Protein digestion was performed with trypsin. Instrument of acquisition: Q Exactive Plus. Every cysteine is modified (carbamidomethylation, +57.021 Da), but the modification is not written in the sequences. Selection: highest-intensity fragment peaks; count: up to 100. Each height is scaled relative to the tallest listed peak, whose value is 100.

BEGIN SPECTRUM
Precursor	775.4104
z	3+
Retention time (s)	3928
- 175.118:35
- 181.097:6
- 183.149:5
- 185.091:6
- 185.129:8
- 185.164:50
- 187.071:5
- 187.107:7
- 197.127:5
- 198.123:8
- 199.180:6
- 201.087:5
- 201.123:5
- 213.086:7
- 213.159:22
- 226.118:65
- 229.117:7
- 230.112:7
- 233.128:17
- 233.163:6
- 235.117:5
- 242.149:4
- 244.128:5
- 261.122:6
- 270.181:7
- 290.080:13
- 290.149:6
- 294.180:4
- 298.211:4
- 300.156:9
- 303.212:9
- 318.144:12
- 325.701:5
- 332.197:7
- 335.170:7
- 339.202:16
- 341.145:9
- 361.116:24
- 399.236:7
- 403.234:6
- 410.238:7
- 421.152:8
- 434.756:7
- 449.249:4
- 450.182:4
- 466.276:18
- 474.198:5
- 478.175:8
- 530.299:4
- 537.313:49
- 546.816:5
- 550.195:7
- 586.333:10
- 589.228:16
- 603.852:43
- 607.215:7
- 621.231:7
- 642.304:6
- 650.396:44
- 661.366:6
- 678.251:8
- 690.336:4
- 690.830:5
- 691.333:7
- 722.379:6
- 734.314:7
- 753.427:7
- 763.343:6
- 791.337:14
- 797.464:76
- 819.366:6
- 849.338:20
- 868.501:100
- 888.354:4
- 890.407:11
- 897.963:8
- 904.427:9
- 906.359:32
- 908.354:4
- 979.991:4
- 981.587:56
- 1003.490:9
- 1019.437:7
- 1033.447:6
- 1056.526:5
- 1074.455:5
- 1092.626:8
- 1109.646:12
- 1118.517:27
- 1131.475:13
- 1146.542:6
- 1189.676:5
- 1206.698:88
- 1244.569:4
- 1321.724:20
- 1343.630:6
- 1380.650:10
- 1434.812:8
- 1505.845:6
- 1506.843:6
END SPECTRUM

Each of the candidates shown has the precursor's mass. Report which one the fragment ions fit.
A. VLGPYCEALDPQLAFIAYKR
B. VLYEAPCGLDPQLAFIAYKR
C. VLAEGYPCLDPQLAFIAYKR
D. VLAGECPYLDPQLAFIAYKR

Best fit: A

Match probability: 99%
Interpreted peaks:
  175.118 y1
  185.091 int. DP-CO
  185.129 int. AL
  185.164 a2
  198.123 int. PQ-CO
  201.087 int. EA
  201.123 int. LD-CO
  213.086 int. DP
  213.159 b2
  226.118 int. PQ
  229.117 int. LD
  233.128 int. PY-CO
  242.149 int. QL
  261.122 int. PY
  270.181 b3
  290.080 int. CE
  300.156 int. ALD
  303.212 y2
  318.144 int. GPY
  325.701 y5^2
  332.197 int. LAF
  339.202 int. PQL
  341.145 int. DPQ
  361.116 int. CEA
  399.236 y6^2
  403.234 int. AFIA
  410.238 int. PQLA
  421.152 int. PYC
  434.756 y7^2
  449.249 y3-NH3
  466.276 y3
  474.198 int. CEAL
  478.175 int. GPYC
  530.299 b5
  537.313 y4
  546.816 y9-NH3^2
  550.195 int. PYCE
  603.852 y10^2
  621.231 int. PYCEA
  650.396 y5
  661.366 y11^2
  734.314 int. PYCEAL
  753.427 y13^2
  797.464 y6
  819.366 b7
  868.501 y7
  890.407 b8
  897.963 y15^2
  981.587 y8
  1003.490 b9
  1056.526 y18^2
  1092.626 y9-NH3
  1109.646 y9
  1118.517 b10
  1189.676 y10-NH3
  1206.698 y10
  1321.724 y11
  1343.630 b12
  1434.812 y12
  1505.845 y13
  1506.843 y13+i